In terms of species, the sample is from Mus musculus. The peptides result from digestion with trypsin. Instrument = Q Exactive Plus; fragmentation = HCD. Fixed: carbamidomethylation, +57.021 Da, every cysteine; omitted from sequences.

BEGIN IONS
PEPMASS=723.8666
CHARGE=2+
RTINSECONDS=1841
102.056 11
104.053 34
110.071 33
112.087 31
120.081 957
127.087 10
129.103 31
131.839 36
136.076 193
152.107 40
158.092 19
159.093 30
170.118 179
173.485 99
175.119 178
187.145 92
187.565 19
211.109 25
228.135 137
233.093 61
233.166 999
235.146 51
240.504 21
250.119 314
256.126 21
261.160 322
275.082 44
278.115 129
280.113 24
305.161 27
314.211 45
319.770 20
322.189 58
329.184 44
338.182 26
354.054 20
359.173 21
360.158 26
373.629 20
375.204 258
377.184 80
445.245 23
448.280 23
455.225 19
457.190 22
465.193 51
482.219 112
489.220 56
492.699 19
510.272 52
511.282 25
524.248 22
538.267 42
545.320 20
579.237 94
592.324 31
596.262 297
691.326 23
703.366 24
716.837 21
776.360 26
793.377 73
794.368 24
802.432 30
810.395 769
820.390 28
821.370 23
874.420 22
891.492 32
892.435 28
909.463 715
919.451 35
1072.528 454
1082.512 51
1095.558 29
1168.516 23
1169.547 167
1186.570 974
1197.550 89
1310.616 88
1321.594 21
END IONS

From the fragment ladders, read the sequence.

In neutral form, the 2+ precursor at m/z 723.8666 has a mass of 1445.719 Da.

y series, C-terminal end first, starting from the mass of water plus a proton (19.018):
y1 175.119: +156.101 = R
y2 322.189: +147.070 = F
y3 482.219: +160.030 = C(+57.02)
y4 596.262: +114.043 = N
y 810.395: +214.133 = a gap that may be L/I + T (this step gives no order)
y 909.463: +99.068 = V
y 1072.528: +163.065 = Y
y 1186.570: +114.042 = N
From the final y ion to the whole peptide (MH+): 260.16 = a gap that may be F + L/I (this step gives no order)

b ladder, starting at 1.007 for a proton, read from the N-terminus:
b2 261.160: +260.153 = a gap that may be F + L/I (this step gives no order)
b3 375.204: +114.044 = N
b4 538.267: +163.063 = Y

Result: [260.153]NYV[214.133]NCFR, incomplete where a mass is shown.

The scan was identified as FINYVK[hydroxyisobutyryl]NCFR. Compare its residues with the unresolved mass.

260.153: FI, 260.152 by calculation
214.133: K[hydroxyisobutyryl], 214.132 by calculation
The whole peptide comes to 1445.713 Da, against 1445.719 measured.

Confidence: probable, 90%
Annotated peaks: y1 (175.12), y2 (322.19), y3 (482.22), y4 (596.26), y5 (810.40), y6 (909.46), y7 (1072.53), y8 (1186.57), b2 (261.16), b3 (375.20), b4 (538.27), y1-NH3 (158.09), y2-NH3 (305.16), y3-NH3 (465.19), y4-NH3 (579.24), y6-NH3 (892.44), y8-NH3 (1169.55), a2 (233.17), a4 (510.27), int IN (228.14), int NY-CO (250.12), int NC (275.08), int NY (278.12), int VK[hydroxyisobutyryl] (314.21), int K[hydroxyisobutyryl]N (329.18), int NYV (377.18), immonium R-NH3 (112.09), immonium F (120.08), immonium Y (136.08)